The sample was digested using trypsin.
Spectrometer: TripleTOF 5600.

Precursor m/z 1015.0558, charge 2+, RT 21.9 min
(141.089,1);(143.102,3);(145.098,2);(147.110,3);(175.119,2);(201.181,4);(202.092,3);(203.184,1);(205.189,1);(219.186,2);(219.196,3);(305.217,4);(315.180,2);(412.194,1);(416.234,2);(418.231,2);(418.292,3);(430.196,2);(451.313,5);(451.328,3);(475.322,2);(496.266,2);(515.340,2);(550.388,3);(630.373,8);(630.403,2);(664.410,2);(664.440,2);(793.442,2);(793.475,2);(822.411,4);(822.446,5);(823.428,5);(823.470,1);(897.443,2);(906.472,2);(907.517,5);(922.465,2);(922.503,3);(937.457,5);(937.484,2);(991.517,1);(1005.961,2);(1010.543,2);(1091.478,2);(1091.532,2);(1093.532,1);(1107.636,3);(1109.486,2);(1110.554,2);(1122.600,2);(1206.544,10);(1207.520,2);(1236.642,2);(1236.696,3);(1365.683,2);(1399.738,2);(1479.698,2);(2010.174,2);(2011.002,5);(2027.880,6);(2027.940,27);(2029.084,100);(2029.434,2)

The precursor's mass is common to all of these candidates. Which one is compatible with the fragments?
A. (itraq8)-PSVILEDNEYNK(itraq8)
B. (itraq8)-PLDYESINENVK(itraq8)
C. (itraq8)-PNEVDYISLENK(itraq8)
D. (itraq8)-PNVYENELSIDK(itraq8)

B fits best.

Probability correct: 99%
Peak annotations:
b3 630.373
y1 451.313
y5 907.517
y8 1236.696
y7 1107.636
y2 550.388
b2 515.340
b9 1365.683
b4 793.442
y4 793.475
y3 664.440
b8 1236.642
b7 1122.600
y9 1399.738
b6-H2O 991.517